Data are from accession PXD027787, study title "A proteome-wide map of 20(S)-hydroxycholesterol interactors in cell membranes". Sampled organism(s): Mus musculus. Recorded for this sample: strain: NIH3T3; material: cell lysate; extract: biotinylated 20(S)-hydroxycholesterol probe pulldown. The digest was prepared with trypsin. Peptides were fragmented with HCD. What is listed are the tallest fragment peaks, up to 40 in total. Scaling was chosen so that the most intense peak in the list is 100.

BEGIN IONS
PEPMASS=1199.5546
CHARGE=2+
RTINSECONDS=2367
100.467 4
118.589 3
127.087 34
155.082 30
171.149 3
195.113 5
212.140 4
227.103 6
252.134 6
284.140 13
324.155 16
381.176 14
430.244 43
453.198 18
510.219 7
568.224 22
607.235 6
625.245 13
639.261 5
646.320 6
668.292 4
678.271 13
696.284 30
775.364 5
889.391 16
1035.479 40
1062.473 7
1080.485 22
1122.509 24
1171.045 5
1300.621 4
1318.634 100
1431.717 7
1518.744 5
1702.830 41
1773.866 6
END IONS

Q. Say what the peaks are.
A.
| m/z | ion |
|---|---|
| 127.087 | a2 |
| 155.082 | b2 |
| 195.113 | int. PP |
| 227.103 | int. PE |
| 252.134 | b3 |
| 284.140 | int. PW |
| 324.155 | int. PPE |
| 381.176 | b4 |
| 430.244 | y3 |
| 453.198 | int. PPEE |
| 510.219 | b5 |
| 568.224 | int. PPEED |
| 607.235 | b6-H2O |
| 625.245 | b6 |
| 639.261 | int. PPEEDA |
| 646.320 | y5 |
| 668.292 | a7 |
| 678.271 | b7-H2O |
| 696.284 | b7 |
| 775.364 | y6 |
| 1035.479 | y8 |
| 1062.473 | b11-H2O |
| 1080.485 | b11 |
| 1122.509 | y9 |
| 1171.045 | y21^2 |
| 1300.621 | y11-H2O |
| 1318.634 | y11 |
| 1431.717 | y12 |
| 1518.744 | y13 |
| 1702.830 | y15 |
| 1773.866 | y16 |

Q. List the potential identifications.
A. GPPEEDAPSSLPVSPYESEPWK
Posterior probability: 99%
Alternatives: -

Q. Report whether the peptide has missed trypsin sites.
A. No missed cleavages.

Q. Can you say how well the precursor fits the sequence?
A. Theoretical m/z = 1199.5579, thus error = -2.7 ppm.

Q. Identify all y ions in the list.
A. y3, y5, y6, y8, y9, y11, y12, y13, y15, y16 and y21.

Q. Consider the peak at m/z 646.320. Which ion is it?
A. m/z: 646.320 | Ion: y5 | Description: the last 5 residues (SEPWK), charge 1+